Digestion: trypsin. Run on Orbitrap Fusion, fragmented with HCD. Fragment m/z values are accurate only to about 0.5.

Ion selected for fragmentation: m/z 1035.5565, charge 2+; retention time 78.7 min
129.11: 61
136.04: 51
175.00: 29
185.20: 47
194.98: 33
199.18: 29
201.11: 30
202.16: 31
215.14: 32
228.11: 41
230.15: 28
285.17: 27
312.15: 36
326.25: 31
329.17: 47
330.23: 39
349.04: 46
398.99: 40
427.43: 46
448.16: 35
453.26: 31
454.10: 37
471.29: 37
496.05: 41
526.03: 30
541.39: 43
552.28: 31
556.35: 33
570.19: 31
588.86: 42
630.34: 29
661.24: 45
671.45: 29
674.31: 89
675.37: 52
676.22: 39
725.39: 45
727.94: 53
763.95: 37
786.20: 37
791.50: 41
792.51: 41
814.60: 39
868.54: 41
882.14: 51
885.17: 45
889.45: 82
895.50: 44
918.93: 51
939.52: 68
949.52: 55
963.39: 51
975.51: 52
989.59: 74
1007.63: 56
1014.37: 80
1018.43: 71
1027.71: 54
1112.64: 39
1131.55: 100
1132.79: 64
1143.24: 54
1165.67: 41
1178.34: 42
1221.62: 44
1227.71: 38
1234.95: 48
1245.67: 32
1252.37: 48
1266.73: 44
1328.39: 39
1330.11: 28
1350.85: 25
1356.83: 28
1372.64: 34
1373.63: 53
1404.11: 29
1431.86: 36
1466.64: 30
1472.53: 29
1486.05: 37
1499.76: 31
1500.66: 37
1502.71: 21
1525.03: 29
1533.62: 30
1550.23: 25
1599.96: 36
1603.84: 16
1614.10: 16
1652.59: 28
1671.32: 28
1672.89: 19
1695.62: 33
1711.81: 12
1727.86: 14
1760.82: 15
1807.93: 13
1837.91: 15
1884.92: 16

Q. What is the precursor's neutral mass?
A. (m/z − 1.00728) × 2 = 2069.098 Da.

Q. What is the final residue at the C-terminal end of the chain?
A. The residue is lysine (K).

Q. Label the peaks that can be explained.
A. y1-H2O at 129.11, b2 at 185.20, y2-H2O at 230.15, a3 at 285.17, y3 at 349.04, y4 at 448.16, b5-H2O at 453.26, b5 at 471.29, b6-H2O at 552.28, b6 at 570.19, y6 at 674.31, y8 at 889.45, b9 at 939.52, y9 at 1018.43, y10 at 1131.55, y12 at 1372.64, y13 at 1500.66, y14 at 1599.96

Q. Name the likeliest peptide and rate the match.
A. ALQSAVQQLLESQPEVTTK
Certainty: confident

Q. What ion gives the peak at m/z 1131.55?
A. The ion y10 accounts for m/z 1131.55: the last 10 residues (LESQPEVTTK), charge 1+.

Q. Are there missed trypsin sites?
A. Missed cleavages: none.

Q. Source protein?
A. EIF-2-alpha kinase activator GCN1-like (gcn1.S, A0A8J0UA78), residues 69 to 87 (shared; other genes: 1).